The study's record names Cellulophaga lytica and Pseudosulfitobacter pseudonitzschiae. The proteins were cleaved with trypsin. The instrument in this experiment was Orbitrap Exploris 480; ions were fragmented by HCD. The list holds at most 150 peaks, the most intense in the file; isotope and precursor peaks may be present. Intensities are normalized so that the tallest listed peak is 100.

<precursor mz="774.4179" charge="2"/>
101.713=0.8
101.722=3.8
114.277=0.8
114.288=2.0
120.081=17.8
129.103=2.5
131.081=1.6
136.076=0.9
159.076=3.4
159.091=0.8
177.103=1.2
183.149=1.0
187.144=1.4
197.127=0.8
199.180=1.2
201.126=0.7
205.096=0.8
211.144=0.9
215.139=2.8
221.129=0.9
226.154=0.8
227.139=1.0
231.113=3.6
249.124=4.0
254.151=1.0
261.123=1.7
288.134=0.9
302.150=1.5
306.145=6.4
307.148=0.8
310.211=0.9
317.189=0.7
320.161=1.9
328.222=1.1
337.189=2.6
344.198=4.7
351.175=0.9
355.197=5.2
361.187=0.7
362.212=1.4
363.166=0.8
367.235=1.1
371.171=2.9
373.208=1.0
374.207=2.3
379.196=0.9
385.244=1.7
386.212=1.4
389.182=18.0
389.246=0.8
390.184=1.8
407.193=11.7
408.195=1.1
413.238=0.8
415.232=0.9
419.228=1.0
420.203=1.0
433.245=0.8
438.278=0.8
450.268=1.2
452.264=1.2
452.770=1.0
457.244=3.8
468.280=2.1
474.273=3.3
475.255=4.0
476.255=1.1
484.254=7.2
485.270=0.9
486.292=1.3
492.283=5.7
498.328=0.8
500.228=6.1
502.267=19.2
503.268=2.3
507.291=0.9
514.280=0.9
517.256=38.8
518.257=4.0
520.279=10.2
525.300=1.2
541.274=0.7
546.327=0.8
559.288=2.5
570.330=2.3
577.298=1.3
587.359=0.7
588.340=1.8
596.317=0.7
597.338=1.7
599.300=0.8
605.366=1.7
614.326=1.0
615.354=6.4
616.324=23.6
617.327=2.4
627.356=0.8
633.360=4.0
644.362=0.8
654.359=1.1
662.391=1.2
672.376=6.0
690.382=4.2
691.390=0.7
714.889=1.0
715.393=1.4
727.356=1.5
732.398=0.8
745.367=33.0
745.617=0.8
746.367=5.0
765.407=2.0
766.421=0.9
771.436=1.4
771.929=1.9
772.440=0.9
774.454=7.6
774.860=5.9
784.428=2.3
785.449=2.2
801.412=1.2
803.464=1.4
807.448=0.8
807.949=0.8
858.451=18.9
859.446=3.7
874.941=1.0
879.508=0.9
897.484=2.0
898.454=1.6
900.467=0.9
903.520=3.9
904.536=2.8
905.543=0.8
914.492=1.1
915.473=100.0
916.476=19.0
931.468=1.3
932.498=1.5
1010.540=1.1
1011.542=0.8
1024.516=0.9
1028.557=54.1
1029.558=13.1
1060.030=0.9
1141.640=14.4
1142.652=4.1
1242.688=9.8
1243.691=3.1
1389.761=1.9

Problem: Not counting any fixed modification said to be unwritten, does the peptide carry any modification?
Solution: No.

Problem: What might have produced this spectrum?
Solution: SAFTLLGIEVPNRM
Confidence: 99%

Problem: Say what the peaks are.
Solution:
mz,ion
120.081,Imm-F
131.081,a2+
159.076,b2+
187.144,int(TL-CO)
197.127,int(VP)
215.139,int(TL)
221.129,int(FT-CO)
231.113,int(FT-H2O)
249.124,int(FT)
288.134,b3-H2O+
302.150,int(AFT-H2O)
306.145,b3+
307.148,b3+ isotope
310.211,int(TLL-H2O)
320.161,int(AFT)
328.222,int(TLL)
379.196,a4+
385.244,int(TLLG)
389.182,b4-H2O+
390.184,b4-H2O+ isotope
407.193,b4+
408.195,b4+ isotope
413.238,int(LGIE)
420.203,y3+
433.245,int(AFTL)
492.283,a5+
500.228,y4-NH3+
502.267,b5-H2O+
503.268,b5-H2O+ isotope
517.256,y4+
518.257,y4+ isotope
520.279,b5+
599.300,y5-NH3+
605.366,a6+
615.354,b6-H2O+
616.324,y5+
617.327,y5+ isotope
633.360,b6+
662.391,a7+
672.376,b7-H2O+
690.382,b7+
691.390,b7+ isotope
727.356,y6-H2O+
745.367,y6+
746.367,y6+ isotope
765.407,p-H2O++
785.449,b8-H2O+
803.464,b8+
858.451,y7+
859.446,y7+ isotope
898.454,y8-NH3+
914.492,b9-H2O+
915.473,y8+
916.476,y8+ isotope
1010.540,y9-H2O+
1011.542,y9-H2O+ isotope
1028.557,y9+
1029.558,y9+ isotope
1141.640,y10+
1142.652,y10+ isotope
1389.761,y12+

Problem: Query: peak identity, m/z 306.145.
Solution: m/z 306.145, ion b3+, the first 3 residues (SAF), charge 1+.

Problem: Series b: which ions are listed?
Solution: b2, b3, b4, b5, b6, b7 and b8.

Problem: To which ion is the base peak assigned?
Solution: It is y8+ at m/z 915.473: the last 8 residues (GIEVPNRM), charge 1+.

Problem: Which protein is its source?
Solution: Arginine--tRNA ligase (argS, F0RF25, Cellulophaga lytica), residues 577 to 590.